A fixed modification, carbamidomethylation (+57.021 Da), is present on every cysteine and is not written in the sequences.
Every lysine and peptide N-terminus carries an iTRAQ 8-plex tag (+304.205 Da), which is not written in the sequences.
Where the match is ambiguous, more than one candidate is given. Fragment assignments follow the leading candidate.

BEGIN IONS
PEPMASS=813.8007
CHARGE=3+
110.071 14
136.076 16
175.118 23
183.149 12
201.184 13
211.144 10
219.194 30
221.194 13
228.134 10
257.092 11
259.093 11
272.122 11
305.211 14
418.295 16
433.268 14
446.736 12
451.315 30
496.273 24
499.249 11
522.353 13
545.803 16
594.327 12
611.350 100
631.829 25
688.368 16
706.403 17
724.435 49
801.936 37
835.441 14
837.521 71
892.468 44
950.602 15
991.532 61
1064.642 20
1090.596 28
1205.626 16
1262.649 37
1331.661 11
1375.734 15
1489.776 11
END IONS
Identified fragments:
611.350 y5
837.521 y7
991.532 b7
724.435 y6
892.468 b6
1262.649 b10
1090.596 b8
175.118 y1
1064.642 y9
706.403 b4
1205.626 b9
1375.734 b11
950.602 y8
835.441 b5
305.211 whole tag
433.268 b1
183.149 internal-LP-CO
594.327 y5-NH3
1489.776 b12
272.122 internal-VDG
228.134 internal-LN
211.144 internal-LP
Possible peptides: {"QSSVEGVVDGLNIILPPLER": "99%"}
Chemical formula: C101[13C]7H183N28[15N]O34 | Matched intensity: 65% | Bonds covered: 14 of 19 | Protein match: TATA-binding protein interacting (TIP20) domain-containing protein (PTTT1_LOCUS8438, A0A8J9X1Z0) | Organism: Phaeodactylum tricornutum | Stretches of unproven order: S2-V4, P16-E19

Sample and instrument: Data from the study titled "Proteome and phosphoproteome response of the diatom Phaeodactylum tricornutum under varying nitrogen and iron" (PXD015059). Sample: Phaeodactylum tricornutum. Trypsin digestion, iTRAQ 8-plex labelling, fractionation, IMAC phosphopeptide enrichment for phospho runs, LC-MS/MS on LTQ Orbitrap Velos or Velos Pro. Digestion protease: trypsin. Measured on LTQ Orbitrap Velos.